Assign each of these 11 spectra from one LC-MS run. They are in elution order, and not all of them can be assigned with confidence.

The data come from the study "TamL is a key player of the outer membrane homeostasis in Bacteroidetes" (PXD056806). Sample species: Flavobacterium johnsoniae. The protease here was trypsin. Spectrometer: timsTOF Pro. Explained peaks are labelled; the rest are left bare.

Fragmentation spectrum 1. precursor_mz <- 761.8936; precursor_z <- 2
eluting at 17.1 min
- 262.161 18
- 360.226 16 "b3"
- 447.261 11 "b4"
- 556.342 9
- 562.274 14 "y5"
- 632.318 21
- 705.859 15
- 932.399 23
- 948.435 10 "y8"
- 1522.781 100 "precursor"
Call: IFVSKQEEDATQK
Assignment confidence: 0.90
Intensity explained: 64%
Cleavages seen: 4 of 12

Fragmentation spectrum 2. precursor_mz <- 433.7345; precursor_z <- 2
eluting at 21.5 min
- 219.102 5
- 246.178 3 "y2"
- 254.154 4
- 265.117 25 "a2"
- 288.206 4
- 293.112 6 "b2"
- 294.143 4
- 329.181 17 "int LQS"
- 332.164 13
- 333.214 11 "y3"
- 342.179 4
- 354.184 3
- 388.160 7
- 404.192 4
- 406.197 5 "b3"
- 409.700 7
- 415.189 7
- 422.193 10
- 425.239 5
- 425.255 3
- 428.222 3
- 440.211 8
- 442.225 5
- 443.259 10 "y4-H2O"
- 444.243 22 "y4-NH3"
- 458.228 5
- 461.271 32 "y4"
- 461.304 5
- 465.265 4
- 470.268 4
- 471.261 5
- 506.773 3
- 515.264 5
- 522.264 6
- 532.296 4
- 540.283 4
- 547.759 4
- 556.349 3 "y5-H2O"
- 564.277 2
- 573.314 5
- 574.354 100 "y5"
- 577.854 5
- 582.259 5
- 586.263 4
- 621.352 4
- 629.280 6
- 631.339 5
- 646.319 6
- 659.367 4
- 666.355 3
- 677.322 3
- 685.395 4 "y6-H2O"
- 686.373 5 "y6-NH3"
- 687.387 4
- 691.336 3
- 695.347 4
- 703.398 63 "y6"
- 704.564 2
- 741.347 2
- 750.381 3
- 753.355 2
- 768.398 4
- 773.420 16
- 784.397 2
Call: YELQSVK
Assignment confidence: 0.99
Intensity explained: 56%
Cleavages seen: 5 of 6

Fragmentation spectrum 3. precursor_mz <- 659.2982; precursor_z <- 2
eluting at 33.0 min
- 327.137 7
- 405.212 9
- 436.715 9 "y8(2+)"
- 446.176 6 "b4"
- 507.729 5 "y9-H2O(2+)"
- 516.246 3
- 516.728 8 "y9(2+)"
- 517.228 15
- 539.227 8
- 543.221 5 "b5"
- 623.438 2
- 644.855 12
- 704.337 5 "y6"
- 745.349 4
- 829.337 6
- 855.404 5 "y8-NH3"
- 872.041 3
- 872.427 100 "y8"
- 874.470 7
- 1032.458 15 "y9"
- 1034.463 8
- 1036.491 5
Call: GEVC(cam)PANWEAGK
Assignment confidence: 0.90
Intensity explained: 64%
Cleavages seen: 4 of 11

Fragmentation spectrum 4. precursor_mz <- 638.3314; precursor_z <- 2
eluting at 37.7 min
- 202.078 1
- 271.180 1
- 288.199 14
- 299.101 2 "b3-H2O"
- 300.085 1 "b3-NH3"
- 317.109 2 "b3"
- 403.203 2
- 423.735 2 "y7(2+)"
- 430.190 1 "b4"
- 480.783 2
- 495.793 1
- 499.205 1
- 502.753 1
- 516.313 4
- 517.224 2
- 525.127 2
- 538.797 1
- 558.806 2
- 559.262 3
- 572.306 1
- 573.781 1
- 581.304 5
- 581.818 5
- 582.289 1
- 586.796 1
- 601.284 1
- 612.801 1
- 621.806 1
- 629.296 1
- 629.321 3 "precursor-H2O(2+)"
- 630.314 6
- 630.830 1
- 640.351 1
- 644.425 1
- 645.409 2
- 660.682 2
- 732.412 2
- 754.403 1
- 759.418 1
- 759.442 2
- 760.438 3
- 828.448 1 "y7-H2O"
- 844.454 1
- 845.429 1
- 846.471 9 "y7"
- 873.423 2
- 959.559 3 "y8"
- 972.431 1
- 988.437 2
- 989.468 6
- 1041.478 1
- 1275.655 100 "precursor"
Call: SNDIDSLEVRK
Assignment confidence: 0.55

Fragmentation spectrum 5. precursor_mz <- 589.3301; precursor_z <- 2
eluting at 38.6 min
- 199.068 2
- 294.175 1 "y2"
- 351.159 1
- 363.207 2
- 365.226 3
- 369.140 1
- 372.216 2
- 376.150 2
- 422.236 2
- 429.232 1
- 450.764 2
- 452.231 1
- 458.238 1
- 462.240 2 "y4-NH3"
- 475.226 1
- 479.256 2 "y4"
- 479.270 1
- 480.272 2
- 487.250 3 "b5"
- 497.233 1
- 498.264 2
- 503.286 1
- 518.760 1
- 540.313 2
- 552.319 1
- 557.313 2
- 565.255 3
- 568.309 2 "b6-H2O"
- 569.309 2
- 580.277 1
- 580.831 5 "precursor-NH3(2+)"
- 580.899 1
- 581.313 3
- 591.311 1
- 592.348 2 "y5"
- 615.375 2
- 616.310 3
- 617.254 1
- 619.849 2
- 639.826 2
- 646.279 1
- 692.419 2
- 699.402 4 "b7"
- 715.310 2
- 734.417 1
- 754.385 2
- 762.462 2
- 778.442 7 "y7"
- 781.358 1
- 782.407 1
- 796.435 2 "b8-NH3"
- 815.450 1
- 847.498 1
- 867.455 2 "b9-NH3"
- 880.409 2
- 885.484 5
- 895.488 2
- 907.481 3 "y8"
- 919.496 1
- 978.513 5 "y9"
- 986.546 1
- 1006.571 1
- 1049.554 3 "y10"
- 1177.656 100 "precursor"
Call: KAAESVINAFK
Assignment confidence: 0.99
Intensity explained: 62%
Cleavages seen: 8 of 10

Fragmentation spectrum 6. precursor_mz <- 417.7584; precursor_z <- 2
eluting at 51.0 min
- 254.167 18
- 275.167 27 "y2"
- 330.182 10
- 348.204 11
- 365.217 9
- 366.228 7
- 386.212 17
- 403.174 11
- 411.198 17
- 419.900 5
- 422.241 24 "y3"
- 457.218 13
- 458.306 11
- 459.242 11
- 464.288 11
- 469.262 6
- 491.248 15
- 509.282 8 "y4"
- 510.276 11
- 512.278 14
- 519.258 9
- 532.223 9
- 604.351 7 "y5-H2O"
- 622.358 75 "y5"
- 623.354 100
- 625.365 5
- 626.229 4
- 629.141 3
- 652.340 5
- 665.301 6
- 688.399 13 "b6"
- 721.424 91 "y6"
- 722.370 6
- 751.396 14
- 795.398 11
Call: LVLSFQK
Assignment confidence: 0.99
Intensity explained: 40%
Cleavages seen: 6 of 6

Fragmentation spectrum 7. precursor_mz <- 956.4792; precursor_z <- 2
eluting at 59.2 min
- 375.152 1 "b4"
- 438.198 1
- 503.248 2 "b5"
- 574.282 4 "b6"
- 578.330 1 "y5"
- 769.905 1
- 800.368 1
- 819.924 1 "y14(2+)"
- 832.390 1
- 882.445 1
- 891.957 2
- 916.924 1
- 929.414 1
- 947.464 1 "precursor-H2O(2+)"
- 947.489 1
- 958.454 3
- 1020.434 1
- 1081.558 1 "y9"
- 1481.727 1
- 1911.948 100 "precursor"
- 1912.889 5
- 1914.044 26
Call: SADTKAEQVQFEFNIGK
Assignment confidence: 0.90
Intensity explained: 70%
Cleavages seen: 6 of 16

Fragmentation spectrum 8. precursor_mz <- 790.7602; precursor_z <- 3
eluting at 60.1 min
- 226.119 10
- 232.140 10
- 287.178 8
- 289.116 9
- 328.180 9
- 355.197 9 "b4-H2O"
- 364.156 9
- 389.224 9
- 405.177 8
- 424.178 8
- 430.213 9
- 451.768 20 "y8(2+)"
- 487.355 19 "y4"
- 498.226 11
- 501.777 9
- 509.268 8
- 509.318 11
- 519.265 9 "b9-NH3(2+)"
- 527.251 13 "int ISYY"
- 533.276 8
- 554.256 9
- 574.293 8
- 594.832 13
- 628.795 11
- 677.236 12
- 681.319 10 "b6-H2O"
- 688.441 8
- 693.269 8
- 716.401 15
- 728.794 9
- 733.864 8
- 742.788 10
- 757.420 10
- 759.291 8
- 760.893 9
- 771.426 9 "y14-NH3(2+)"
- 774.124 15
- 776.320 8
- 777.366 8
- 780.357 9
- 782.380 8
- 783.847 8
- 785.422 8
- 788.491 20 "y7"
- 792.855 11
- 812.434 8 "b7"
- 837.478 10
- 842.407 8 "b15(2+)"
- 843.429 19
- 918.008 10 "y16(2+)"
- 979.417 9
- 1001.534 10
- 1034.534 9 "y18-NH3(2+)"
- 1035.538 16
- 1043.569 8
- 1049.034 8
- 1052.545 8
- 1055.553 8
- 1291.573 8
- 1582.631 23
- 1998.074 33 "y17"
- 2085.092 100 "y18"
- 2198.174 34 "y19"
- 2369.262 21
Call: TAISYYLNKGDEINTAEIVKK
Assignment confidence: 0.90
Intensity explained: 39%
Cleavages seen: 9 of 20

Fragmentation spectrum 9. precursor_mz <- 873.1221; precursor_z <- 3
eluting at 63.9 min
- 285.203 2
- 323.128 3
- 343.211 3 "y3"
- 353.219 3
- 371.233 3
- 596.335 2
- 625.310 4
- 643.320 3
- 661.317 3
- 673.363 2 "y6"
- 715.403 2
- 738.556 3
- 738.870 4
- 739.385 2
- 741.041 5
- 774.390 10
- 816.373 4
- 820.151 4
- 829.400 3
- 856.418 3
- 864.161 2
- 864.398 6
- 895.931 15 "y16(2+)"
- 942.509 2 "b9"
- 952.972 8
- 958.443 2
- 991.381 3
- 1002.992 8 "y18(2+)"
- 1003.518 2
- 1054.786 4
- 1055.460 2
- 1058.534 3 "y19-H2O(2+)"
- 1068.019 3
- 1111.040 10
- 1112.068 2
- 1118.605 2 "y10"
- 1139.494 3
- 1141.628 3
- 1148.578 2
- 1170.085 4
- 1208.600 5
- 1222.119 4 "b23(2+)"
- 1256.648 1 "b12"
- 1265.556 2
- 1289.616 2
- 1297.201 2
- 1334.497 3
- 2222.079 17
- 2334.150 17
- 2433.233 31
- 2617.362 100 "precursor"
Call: SIVLAETLDEANDKFLANDKSPAR
Assignment confidence: 0.90
Intensity explained: 41%
Cleavages seen: 8 of 23

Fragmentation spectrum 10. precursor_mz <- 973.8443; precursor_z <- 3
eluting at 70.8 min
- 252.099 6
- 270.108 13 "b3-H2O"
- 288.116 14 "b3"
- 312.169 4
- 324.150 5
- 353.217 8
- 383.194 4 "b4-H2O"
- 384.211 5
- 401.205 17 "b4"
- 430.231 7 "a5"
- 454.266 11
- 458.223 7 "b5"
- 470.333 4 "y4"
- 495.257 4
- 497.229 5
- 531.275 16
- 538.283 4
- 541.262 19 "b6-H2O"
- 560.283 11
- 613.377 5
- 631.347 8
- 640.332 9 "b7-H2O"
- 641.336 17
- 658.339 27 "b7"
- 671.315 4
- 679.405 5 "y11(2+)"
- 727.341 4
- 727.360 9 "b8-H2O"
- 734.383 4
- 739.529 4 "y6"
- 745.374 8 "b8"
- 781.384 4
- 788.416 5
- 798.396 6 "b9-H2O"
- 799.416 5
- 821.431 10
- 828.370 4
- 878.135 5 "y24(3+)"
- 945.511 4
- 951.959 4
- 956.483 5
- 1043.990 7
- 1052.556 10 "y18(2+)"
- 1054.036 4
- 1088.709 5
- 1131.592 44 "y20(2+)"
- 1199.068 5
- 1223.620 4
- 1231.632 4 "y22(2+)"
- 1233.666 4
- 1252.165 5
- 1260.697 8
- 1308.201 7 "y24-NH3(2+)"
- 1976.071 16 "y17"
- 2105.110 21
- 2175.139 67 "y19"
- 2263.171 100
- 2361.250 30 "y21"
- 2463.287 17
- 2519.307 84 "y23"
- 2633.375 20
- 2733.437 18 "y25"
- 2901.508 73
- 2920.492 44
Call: GETLGTVSAQSSSDEIFQNQTIRPILK
Assignment confidence: 0.90
Intensity explained: 48%
Cleavages seen: 12 of 26

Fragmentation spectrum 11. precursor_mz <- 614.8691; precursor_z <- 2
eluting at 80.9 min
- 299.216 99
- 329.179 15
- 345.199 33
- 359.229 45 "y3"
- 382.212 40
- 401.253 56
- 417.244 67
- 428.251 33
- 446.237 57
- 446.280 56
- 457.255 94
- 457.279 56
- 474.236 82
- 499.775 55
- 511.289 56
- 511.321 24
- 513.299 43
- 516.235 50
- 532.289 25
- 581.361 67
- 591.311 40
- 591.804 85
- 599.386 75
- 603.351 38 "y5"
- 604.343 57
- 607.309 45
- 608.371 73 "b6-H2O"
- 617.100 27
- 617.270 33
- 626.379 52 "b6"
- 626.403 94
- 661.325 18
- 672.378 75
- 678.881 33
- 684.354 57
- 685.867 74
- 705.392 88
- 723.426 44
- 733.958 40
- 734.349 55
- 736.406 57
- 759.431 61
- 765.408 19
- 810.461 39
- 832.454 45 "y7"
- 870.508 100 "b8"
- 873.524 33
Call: AIIVQTPFVQI
Assignment confidence: 0.90
Intensity explained: 14%
Cleavages seen: 3 of 10